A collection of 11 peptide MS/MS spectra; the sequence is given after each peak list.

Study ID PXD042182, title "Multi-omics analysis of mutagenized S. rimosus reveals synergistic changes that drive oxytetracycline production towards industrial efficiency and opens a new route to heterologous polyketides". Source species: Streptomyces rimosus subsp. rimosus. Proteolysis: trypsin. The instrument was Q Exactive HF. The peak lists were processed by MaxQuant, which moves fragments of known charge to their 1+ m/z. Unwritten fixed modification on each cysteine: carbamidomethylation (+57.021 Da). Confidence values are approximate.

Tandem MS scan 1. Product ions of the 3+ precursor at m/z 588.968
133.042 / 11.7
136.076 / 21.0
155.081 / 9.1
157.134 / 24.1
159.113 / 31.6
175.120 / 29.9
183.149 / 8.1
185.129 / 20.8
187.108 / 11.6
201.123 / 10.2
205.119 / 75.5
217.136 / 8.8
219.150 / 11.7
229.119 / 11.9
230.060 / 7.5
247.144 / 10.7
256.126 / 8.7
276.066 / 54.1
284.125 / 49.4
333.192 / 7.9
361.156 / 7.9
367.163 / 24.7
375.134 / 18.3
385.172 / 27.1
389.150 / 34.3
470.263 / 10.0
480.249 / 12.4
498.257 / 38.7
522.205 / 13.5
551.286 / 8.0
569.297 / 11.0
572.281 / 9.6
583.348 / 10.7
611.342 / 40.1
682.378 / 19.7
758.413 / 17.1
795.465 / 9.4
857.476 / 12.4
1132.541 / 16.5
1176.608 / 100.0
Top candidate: IAPGETLIFVCDLMSV [90%]
Calculated mass: 1763.8838 Da; Share of listed intensity explained: 48%; Cleavages seen: 5 of 15; Observed mass: 1763.882 Da; Residues the ladder does not order: I1-A2, P3-T6, F9-M14, S15-V16
Peak assignments:
* 133.042 = imm. C(cam)
* 157.134 = a2
* 185.129 = b2
* 187.108 = y2-H2O
* 205.119 = y2
* 284.125 = internal PGE
* 375.134 = internal VCD
* 385.172 = internal PGET
* 389.150 = internal CDL
* 498.257 = internal PGETL
* 522.205 = internal FVCD
* 551.286 = b6-H2O
* 569.297 = b6
* 611.342 = internal PGETLI
* 682.378 = b7
* 795.465 = b8

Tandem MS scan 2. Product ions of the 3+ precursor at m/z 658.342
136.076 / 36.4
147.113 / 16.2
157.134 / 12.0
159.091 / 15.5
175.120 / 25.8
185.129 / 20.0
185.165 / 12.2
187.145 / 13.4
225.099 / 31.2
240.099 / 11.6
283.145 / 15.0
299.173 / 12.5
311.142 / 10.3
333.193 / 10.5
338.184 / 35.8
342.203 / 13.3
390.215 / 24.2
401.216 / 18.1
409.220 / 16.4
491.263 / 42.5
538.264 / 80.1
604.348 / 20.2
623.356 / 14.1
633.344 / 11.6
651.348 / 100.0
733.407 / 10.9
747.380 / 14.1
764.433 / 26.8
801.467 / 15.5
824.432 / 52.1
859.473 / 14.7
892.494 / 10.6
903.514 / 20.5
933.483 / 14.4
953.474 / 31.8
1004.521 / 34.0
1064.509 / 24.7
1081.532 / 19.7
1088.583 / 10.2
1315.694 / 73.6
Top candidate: SHIAEILQQEGYITGWK [99%]
Calculated mass: 1972.0054 Da; Share of listed intensity explained: 66%; Cleavages seen: 14 of 16; Observed mass: 1972.004 Da; Residues the ladder does not order: S1-H2, G11-Y12
Peak assignments:
* 136.076 = imm. Y
* 147.113 = y1
* 157.134 = internal IA-CO
* 159.091 = imm. W
* 185.129 = internal IA
* 225.099 = b2
* 333.193 = y2
* 338.184 = b3
* 390.215 = y3
* 409.220 = b4
* 491.263 = y4
* 538.264 = b5
* 604.348 = y5
* 623.356 = a6
* 633.344 = b6-H2O
* 651.348 = b6
* 764.433 = b7
* 824.432 = y7
* 892.494 = b8
* 953.474 = y8
* 1064.509 = y9-NH3
* 1081.532 = y9

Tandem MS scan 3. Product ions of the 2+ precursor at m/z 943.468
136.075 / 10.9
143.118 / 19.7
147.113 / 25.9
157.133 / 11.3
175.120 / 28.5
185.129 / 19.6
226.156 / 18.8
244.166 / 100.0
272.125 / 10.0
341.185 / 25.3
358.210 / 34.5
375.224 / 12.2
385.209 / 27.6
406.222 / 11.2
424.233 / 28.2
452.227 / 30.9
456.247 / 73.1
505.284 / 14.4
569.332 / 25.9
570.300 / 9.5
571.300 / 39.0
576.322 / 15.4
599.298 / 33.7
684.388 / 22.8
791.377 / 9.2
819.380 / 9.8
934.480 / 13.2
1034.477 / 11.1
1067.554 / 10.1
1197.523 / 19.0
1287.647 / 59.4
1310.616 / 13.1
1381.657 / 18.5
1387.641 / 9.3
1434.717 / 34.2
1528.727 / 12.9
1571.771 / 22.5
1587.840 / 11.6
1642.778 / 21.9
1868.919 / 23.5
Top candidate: VGTGHFGYTNYLAFNPK [99%]
Calculated mass: 1884.9159 Da; Share of listed intensity explained: 68%; Cleavages seen: 11 of 16; Observed mass: 1884.921 Da; Residues the ladder does not order: V1-G4, G7-Y8, T9-N10
Peak assignments:
* 136.075 = imm. Y
* 147.113 = y1
* 157.133 = internal LA-CO
* 185.129 = internal LA
* 226.156 = y2-H2O
* 244.166 = y2
* 341.185 = y3-NH3
* 358.210 = y3
* 424.233 = a5
* 452.227 = b5
* 505.284 = y4
* 571.300 = a6
* 576.322 = y5
* 599.298 = b6
* 819.380 = b8
* 1034.477 = b10
* 1067.554 = y9
* 1197.523 = b11
* 1287.647 = y11
* 1310.616 = b12
* 1381.657 = b13
* 1434.717 = y12
* 1528.727 = b14
* 1571.771 = y13
* 1642.778 = b15

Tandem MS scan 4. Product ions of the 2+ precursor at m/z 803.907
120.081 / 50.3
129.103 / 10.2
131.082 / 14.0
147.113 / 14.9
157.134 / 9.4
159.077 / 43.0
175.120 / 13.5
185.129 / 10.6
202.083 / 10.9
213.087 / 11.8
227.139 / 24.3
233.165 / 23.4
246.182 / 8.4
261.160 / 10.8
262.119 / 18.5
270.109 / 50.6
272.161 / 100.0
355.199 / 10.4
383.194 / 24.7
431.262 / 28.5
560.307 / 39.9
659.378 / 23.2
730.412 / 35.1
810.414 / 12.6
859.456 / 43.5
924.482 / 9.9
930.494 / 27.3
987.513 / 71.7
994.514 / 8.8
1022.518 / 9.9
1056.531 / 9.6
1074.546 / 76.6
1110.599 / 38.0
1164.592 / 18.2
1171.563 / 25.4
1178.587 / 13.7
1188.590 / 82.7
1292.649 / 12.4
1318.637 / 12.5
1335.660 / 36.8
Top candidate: SALFNSGAEAVENAVK [99%]
Calculated mass: 1605.7999 Da; Share of listed intensity explained: 76%; Cleavages seen: 13 of 15; Observed mass: 1605.799 Da; Residues the ladder does not order: S1-A2, N13-A14
Peak assignments:
* 120.081 = imm. F
* 129.103 = y1-H2O
* 131.082 = a2
* 147.113 = y1
* 157.134 = internal AL-CO
* 159.077 = b2
* 185.129 = internal AL
* 202.083 = internal NS
* 233.165 = internal LF-CO
* 246.182 = y2
* 261.160 = internal LF
* 262.119 = internal FN
* 272.161 = b3
* 431.262 = y4
* 560.307 = y5
* 659.378 = y6
* 730.412 = y7
* 859.456 = y8
* 930.494 = y9
* 987.513 = y10
* 1056.531 = y11-H2O
* 1074.546 = y11
* 1171.563 = y12-NH3
* 1188.590 = y12
* 1318.637 = y13-NH3
* 1335.660 = y13

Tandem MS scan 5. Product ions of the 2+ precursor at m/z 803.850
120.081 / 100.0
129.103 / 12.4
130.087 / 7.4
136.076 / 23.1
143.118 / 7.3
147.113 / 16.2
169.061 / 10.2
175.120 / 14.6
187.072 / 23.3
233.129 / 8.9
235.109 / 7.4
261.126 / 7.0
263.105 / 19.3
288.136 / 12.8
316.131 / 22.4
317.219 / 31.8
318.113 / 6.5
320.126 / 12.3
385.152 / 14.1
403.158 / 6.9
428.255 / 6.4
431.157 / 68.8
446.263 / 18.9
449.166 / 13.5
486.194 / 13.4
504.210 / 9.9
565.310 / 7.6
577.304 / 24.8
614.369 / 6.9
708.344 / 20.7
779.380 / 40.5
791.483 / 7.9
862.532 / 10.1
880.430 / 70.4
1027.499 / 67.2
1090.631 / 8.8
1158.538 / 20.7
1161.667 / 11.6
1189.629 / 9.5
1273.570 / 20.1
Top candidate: EGFDMFTAMMEGIK [99%]
Calculated mass: 1605.6877 Da; Share of listed intensity explained: 78%; Cleavages seen: 11 of 13; Observed mass: 1605.685 Da; Residues the ladder does not order: E1-G2, G12-I13
Peak assignments:
* 120.081 = imm. F
* 129.103 = y1-H2O
* 130.087 = y1-NH3
* 147.113 = y1
* 169.061 = b2-H2O
* 187.072 = b2
* 235.109 = internal FD-CO
* 263.105 = internal FD
* 316.131 = b3-H2O
* 317.219 = y3
* 318.113 = internal MEG
* 320.126 = internal GFD
* 428.255 = y4-H2O
* 431.157 = b4-H2O
* 446.263 = y4
* 449.166 = b4
* 577.304 = y5
* 708.344 = y6
* 779.380 = y7
* 880.430 = y8
* 1027.499 = y9
* 1158.538 = y10
* 1273.570 = y11

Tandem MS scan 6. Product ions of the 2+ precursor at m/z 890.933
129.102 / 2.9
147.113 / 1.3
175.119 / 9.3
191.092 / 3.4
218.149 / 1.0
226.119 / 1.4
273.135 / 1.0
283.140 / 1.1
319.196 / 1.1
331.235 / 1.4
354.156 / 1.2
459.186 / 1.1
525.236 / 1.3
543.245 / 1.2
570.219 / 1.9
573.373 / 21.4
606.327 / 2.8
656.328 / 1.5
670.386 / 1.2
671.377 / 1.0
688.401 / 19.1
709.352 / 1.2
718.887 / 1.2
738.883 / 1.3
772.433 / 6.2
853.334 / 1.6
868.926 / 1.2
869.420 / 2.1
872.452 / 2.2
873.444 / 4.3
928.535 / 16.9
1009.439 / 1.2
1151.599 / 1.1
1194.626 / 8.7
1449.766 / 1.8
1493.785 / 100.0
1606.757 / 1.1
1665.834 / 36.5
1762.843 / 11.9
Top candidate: DGDGPQPADRPGTITQR [90%]
Calculated mass: 1779.8500 Da; Share of listed intensity explained: 69%; Cleavages seen: 7 of 16; Observed mass: 1779.851 Da; Residues the ladder does not order: G2-D3, P5-Q6, P7-D9, P11-Q16
Peak assignments:
* 175.119 = y1
* 226.119 = internal PQ
* 283.140 = internal GPQ
* 570.219 = b6
* 606.327 = y11^2
* 718.887 = y13^2
* 738.883 = y14-NH3^2
* 772.433 = y7
* 853.334 = b9
* 928.535 = y8
* 1009.439 = b10
* 1194.626 = y11-NH3
* 1493.785 = y14
* 1606.757 = b16
* 1665.834 = y16

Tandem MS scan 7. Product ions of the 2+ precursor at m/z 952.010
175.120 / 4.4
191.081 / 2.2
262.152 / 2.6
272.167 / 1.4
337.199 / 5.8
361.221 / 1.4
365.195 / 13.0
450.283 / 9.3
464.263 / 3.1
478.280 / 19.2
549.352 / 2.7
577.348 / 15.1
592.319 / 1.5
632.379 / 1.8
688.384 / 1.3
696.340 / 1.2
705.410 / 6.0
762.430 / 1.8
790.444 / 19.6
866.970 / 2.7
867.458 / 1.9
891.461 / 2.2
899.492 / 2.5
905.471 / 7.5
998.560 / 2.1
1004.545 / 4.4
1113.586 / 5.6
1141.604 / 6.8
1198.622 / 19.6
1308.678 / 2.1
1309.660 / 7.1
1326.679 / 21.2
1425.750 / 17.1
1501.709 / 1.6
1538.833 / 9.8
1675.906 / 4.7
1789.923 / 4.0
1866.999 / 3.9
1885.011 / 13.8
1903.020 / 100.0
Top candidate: LGGHLVQGHVDGTGTIVSR [99%]
Calculated mass: 1902.0072 Da; Share of listed intensity explained: 91%; Cleavages seen: 15 of 18; Observed mass: 1902.005 Da; Residues the ladder does not order: G12-T13, G14-I16
Peak assignments:
* 175.120 = y1
* 262.152 = y2
* 337.199 = a4
* 361.221 = y3
* 365.195 = b4
* 450.283 = a5
* 478.280 = b5
* 549.352 = a6
* 577.348 = b6
* 632.379 = y6
* 688.384 = b7-NH3
* 705.410 = b7
* 762.430 = b8
* 790.444 = y8
* 866.970 = y17^2
* 899.492 = b9
* 905.471 = y9
* 998.560 = b10
* 1004.545 = y10
* 1113.586 = b11
* 1141.604 = y11
* 1198.622 = y12
* 1308.678 = y13-H2O
* 1309.660 = y13-NH3
* 1326.679 = y13
* 1425.750 = y14
* 1538.833 = y15
* 1675.906 = y16
* 1789.923 = y18
* 1903.020 = prec

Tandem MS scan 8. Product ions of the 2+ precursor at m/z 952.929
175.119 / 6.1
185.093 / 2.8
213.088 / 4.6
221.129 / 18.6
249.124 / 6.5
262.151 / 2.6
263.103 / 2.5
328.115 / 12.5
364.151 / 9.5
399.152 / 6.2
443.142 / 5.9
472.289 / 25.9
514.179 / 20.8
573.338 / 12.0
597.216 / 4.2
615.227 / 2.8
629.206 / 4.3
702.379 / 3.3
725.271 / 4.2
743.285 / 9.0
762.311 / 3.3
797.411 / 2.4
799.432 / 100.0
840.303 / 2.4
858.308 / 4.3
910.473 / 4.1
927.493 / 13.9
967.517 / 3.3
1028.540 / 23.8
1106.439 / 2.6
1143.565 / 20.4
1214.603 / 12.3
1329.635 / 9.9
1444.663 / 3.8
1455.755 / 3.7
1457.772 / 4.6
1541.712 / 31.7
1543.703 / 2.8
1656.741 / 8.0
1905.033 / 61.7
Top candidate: TFDPDDADTQPETPLSR [99%]
Calculated mass: 1903.8436 Da; Share of listed intensity explained: 77%; Cleavages seen: 14 of 16; Observed mass: 1903.843 Da; Residues the ladder does not order: T1-F2, P14-L15
Peak assignments:
* 175.119 = y1
* 185.093 = internal DP-CO
* 213.088 = internal DP
* 221.129 = a2
* 249.124 = b2
* 262.151 = y2
* 263.103 = internal FD
* 328.115 = internal DPD
* 364.151 = b3
* 399.152 = internal PDDA
* 443.142 = internal DPDD
* 472.289 = y4
* 514.179 = internal PDDAD
* 573.338 = y5
* 615.227 = internal PDDADT
* 702.379 = y6
* 799.432 = y7
* 910.473 = y8-NH3
* 927.493 = y8
* 1028.540 = y9
* 1106.439 = b10
* 1143.565 = y10
* 1214.603 = y11
* 1329.635 = y12
* 1444.663 = y13
* 1541.712 = y14
* 1656.741 = y15

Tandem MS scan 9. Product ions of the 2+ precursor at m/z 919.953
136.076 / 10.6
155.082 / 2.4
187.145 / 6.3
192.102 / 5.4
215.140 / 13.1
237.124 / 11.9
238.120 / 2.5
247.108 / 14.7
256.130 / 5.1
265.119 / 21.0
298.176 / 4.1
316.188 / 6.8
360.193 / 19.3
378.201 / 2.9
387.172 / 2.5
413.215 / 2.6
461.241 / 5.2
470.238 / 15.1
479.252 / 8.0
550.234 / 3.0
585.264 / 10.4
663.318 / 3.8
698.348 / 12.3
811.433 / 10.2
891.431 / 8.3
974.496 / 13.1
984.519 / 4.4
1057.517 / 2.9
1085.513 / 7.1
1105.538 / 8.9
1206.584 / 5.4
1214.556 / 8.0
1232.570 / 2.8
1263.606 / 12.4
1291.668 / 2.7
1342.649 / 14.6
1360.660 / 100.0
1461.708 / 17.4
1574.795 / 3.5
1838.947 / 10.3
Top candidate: YTITPGTMYLLDGHEK [99%]
Calculated mass: 1837.8920 Da; Share of listed intensity explained: 88%; Cleavages seen: 12 of 15; Observed mass: 1837.891 Da; Residues the ladder does not order: Y1-T2, H14-K16
Peak assignments:
* 136.076 = imm. Y
* 155.082 = internal PG
* 187.145 = internal TI-CO
* 215.140 = internal TI
* 237.124 = a2
* 238.120 = internal TPG-H2O
* 247.108 = b2-H2O
* 256.130 = internal TPG
* 265.119 = b2
* 298.176 = internal TIT-H2O
* 316.188 = internal TIT
* 360.193 = b3-H2O
* 378.201 = b3
* 387.172 = internal PGTM
* 413.215 = y3
* 461.241 = b4-H2O
* 470.238 = y4
* 479.252 = b4
* 550.234 = internal PGTMY
* 585.264 = y5
* 663.318 = internal PGTMYL
* 698.348 = y6
* 811.433 = y7
* 974.496 = y8
* 1105.538 = y9
* 1206.584 = y10
* 1263.606 = y11
* 1342.649 = y12-H2O
* 1360.660 = y12
* 1461.708 = y13
* 1574.795 = y14

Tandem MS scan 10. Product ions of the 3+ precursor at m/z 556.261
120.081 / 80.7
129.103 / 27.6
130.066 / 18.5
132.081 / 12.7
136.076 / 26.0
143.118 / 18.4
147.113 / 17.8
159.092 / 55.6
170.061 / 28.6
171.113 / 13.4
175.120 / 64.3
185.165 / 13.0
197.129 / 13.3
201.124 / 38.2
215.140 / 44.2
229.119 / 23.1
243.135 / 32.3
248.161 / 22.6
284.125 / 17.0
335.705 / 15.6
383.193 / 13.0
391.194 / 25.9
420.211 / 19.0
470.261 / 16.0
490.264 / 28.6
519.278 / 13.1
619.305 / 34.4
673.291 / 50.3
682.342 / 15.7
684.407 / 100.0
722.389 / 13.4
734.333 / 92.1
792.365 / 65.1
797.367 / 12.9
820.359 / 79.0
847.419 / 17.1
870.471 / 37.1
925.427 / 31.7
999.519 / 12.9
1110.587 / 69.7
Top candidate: ARDESGGFIDEVTDR [99%]
Calculated mass: 1665.7594 Da; Share of listed intensity explained: 40%; Cleavages seen: 7 of 14; Observed mass: 1665.761 Da; Residues the ladder does not order: A1-G7, T13-D14
Peak assignments:
* 120.081 = imm. F
* 175.120 = y1
* 391.194 = y3
* 490.264 = y4
* 619.305 = y5
* 673.291 = b7
* 734.333 = y6
* 792.365 = a8
* 820.359 = b8
* 847.419 = y7

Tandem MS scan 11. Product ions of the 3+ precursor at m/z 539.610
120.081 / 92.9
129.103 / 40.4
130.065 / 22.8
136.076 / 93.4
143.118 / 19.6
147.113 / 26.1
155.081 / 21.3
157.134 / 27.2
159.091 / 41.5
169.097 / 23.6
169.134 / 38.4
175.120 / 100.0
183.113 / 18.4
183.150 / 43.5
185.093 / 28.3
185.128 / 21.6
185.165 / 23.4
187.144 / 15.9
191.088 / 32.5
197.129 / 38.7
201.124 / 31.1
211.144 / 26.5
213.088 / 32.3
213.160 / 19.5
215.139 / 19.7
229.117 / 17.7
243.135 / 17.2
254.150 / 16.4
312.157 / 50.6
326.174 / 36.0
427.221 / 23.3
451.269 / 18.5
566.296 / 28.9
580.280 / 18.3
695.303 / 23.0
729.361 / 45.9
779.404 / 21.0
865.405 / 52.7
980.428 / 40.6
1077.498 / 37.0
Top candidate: STVGTITEVYDYLR [90%]
Calculated mass: 1615.8094 Da; Share of listed intensity explained: 21%; Cleavages seen: 4 of 13; Observed mass: 1615.808 Da; Residues the ladder does not order: S1-V9, Y12-L13
Peak assignments:
* 136.076 = imm. Y
* 175.120 = y1
* 451.269 = y3
* 566.296 = y4
* 729.361 = y5